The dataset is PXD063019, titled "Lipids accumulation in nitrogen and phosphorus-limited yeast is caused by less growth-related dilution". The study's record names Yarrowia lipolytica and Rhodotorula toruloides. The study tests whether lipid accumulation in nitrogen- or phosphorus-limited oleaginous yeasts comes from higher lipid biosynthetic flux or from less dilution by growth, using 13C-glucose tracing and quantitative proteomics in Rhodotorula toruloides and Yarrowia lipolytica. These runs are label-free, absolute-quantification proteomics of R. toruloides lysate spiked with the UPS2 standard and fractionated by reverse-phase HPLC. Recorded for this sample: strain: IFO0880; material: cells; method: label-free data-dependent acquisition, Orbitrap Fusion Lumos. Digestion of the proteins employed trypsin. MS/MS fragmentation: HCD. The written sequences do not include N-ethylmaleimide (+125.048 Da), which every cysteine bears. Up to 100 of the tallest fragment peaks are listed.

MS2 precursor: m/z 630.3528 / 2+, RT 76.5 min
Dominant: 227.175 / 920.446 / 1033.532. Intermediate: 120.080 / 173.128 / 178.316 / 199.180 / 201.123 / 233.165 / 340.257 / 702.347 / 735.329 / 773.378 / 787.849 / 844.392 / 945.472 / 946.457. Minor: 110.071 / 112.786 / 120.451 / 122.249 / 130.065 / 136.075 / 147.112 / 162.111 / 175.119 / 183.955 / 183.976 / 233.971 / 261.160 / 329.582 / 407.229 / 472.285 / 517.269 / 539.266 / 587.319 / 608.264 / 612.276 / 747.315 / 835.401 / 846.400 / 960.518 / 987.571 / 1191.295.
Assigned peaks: 175.119 y1 | 472.285 y4 | 587.319 y5 | 702.347 y6 | 773.378 y7 | 920.446 y8 | 1033.532 y9 | 517.269 y9++ | 227.175 b2 | 340.257 b3 | 199.180 a2 | 173.128 int(IS-CO) | 201.123 int(IS) | 233.165 int(IF-CO) | 261.160 int(IF) | 120.080 F immonium
Proposed sequence: LLIFADDISPR
Posterior probability: 99%
Close rivals: -
Mods: none
Molecular formula: C58H94N14O17
Calculated monoisotopic mass: 1258.6921 Da
Share of listed intensity explained: 66%
Cleavages seen: 7 of 10
Order not fixed by the main ion series: I8-P10